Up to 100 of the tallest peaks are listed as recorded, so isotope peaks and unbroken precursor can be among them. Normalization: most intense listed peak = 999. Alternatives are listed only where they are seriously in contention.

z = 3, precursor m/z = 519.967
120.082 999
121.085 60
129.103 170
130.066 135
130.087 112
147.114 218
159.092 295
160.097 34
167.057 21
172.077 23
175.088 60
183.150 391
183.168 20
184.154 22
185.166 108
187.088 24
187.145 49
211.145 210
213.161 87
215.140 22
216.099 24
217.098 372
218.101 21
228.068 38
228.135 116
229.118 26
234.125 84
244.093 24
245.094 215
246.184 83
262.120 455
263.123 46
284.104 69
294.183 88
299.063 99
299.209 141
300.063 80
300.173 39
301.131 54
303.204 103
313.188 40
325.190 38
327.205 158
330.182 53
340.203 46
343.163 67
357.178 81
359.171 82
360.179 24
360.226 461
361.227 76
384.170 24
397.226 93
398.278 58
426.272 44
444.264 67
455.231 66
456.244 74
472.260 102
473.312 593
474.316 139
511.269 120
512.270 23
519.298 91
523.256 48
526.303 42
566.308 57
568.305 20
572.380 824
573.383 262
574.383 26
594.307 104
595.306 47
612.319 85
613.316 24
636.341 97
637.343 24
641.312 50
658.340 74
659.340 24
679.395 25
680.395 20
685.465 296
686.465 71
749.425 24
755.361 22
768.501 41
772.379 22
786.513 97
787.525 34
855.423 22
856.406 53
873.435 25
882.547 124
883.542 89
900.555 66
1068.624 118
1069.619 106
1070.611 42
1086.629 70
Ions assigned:
- 147.114: y1 +K
- 246.184: y2 +V
- 303.204: y3 +G
- 360.226: y4 +G
- 473.312: y5 +L
- 572.380: y6 +V
- 685.465: y7 +L
- 786.513: y8 +T
- 900.555: y9 +N
- 1086.629: y10 +W
- 262.120: b2 +FN
- 359.171: b3 +P
- 472.260: b4 +L
- 658.340: b5 +W
- 772.379: b6 +N
- 873.435: b7 +T
- 129.103: y1-H2O
- 130.087: y1-NH3
- 768.501: y8-H2O
- 882.547: y9-H2O
- 1068.624: y10-H2O
- 245.094: b2-NH3
- 455.231: b4-NH3
- 641.312: b5-NH3
- 755.361: b6-NH3
- 855.423: b7-H2O
- 856.406: b7-NH3
- 234.125: a2
- 444.264: a4
- 183.150: int(PL-CO)
- 185.166: int(LV-CO)
- 187.145: int(TL-CO)
- 211.145: int(PL)
- 213.161: int(LV)
- 215.140: int(TL)
- 216.099: int(NT)
- 228.135: int(LGG)
- 300.173: int(LW)
- 301.131: int(WN)
- 325.190: int(NPL)
- 327.205: int(VLGG)
- 397.226: int(PLW)
- 511.269: int(NPLW)
- 612.319: int(PLWNT)
- 120.082: imm. F
- 159.092: imm. W
- 121.085: imm. F isotope
- 160.097: imm. W isotope
- 184.154: int(PL-CO) isotope
- 263.123: b2 isotope
- 361.227: y4 isotope
- 474.316: y5 isotope
- 512.270: int(NPLW) isotope
- 573.383: y6 isotope
- 574.383: y6 2nd isotope
- 659.340: b5 isotope
- 686.465: y7 isotope
- 1069.619: y10-H2O isotope
Putative IDs:
#1 FNPLWNTLVLGGVK [0.99]
Monoisotopic mass: 1556.8715 Da
Intensity explained: 77%
Precursor neutral mass: 1556.879 Da

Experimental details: Taxonomy: Arabidopsis thaliana. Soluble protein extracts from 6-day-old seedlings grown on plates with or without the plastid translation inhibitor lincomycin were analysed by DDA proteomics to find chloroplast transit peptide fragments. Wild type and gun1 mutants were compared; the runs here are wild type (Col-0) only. The sample: strain: Col-0; genotype: wild type; material: seedlings (cotyledons); treatment: lincomycin; time: 6 days after sowing; extract: soluble protein fraction. The proteins were cleaved with trypsin. Spectra were acquired on Q Exactive.